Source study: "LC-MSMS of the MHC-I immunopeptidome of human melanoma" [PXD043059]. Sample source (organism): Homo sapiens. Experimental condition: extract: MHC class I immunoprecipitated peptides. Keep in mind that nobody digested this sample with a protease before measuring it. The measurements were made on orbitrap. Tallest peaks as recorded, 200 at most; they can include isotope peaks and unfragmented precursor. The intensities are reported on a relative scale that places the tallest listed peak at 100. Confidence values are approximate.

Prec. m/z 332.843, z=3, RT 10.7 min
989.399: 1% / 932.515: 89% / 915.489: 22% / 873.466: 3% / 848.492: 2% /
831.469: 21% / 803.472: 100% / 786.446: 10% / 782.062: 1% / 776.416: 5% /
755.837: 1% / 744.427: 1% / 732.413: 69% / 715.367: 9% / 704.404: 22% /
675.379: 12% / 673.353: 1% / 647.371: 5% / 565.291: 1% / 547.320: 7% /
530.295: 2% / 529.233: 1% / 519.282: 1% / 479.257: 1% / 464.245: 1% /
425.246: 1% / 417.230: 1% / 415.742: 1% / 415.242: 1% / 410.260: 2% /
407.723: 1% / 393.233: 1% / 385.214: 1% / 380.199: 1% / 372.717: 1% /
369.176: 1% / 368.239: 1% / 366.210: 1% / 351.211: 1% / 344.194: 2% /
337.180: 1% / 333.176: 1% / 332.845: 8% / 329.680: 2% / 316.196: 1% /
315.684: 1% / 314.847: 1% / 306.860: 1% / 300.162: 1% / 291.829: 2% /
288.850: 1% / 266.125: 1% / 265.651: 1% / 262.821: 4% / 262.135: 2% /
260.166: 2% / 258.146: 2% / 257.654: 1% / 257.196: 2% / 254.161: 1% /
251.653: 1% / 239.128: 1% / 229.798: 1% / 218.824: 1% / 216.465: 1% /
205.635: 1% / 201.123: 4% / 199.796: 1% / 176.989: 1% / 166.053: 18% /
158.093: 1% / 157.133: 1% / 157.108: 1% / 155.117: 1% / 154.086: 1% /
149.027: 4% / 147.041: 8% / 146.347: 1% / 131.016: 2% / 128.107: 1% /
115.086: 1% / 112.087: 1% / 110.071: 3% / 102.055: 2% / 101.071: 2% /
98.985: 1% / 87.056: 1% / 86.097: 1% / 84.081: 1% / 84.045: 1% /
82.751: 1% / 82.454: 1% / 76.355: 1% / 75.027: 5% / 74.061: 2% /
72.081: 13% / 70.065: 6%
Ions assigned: 166.053 y1; 254.161 b2; 410.260 b3; 205.635 b3^2; 547.320 b4; 675.379 b5; 831.469 b7; 102.055 y1-CH4SO; 201.123 y2-CH4SO; 258.146 y3-CH4SO; 776.416 y7-CH4SO; 393.233 b3-NH3; 530.295 b4-NH3; 265.651 b4-NH3^2; 329.680 b5-NH3^2; 715.367 b6-NH3; 407.723 b7-NH3^2; 803.472 a7; 332.845 prec^3; 519.282 int PRHQ; 70.065 imm(P); 72.081 imm(V); 84.045 imm(Q-NH3); 101.071 imm(Q); 110.071 imm(H); 112.087 imm(R-NH3); 333.176 prec^3 iso1
Leading candidate: RPRHQGVM[Oxidation]
Probability: 0.99
Close rivals: none
Mods: oxidation on M8
Elemental formula: C40H69N17O11S
Explained intensity: 44%
Backbone bonds with an ion: 5 of 7
Observed mass: 995.507 Da